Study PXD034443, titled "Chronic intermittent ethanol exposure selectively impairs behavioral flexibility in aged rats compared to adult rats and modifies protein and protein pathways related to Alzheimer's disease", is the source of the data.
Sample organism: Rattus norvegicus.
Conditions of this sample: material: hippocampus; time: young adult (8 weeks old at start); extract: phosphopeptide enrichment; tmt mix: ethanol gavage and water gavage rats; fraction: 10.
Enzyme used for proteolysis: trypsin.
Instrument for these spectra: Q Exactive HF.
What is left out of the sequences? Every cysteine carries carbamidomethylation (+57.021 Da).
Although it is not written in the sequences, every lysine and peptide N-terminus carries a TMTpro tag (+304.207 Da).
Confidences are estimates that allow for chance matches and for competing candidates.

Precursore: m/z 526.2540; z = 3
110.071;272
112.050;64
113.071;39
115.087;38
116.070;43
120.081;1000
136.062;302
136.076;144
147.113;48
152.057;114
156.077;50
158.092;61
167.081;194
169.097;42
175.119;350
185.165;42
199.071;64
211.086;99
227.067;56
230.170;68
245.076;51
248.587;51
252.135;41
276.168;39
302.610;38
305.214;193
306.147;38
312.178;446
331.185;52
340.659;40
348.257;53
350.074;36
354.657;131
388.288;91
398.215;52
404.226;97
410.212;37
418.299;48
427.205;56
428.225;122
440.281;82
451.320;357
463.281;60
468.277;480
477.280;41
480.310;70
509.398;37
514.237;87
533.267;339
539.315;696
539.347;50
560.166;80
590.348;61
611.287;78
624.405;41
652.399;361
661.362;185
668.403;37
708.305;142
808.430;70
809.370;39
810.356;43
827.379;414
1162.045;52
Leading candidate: YALFS(+79.97)PSDHR
Assignment confidence: 99%
Modified residues: phosphorylation on S5
Chemical formula: C62[13C]7H103N16[15N]2O22P
Precursor mass error: -0.4 ppm
Bonds covered: 8 of 9
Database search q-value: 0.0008
Observed mass: 1575.740 Da
Residues whose order the peaks leave open: F4-S5
Peak labels:
y1 175.119
y2 312.178
y3 427.205
y4 514.237
y5 611.287
y5(2+) 306.147
b1 468.277
b2 539.315
b3 652.399
y1-NH3 158.092
y6-H3PO4(2+) 340.659
y7-H3PO4 827.379
a1 440.281
a3 624.405
immonium H 110.071
immonium F 120.081
immonium Y 136.076
tag ion 305.214